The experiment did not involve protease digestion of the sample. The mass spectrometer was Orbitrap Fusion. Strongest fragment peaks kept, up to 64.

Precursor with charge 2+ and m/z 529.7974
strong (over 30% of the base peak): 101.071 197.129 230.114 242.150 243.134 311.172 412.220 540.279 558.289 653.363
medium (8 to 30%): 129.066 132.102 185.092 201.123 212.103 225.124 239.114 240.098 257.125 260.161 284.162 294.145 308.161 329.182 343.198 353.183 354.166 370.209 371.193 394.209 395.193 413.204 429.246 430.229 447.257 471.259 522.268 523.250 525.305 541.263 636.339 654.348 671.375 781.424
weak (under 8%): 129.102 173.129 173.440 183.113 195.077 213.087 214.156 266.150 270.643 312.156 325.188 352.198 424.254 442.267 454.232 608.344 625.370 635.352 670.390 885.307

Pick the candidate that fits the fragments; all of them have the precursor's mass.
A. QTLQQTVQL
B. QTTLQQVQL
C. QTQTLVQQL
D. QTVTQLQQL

The answer is D.

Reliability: secure, 99%
Assigned peaks:
101.07	a(1)+
132.10	y(1)+
173.13	int TV-CO
183.11	int TV-H2O
201.12	int TV
212.10	b(2)-H2O+
213.09	b(2)-NH3+
230.11	b(2)+
242.15	y(2)-H2O+
243.13	y(2)-NH3+
257.13	int QQ
260.16	y(2)+
311.17	b(3)-H2O+
312.16	b(3)-NH3+
325.19	int TQL-H2O
329.18	b(3)+
343.20	int TQL
370.21	y(3)-H2O+
371.19	y(3)-NH3+
412.22	b(4)-H2O+
413.20	b(4)-NH3+
430.23	b(4)+
442.27	int VTQL
471.26	int TQLQ
540.28	b(5)-H2O+
541.26	b(5)-NH3+
558.29	b(5)+
653.36	b(6)-H2O+
654.35	b(6)-NH3+
671.38	b(6)+
781.42	b(7)-H2O+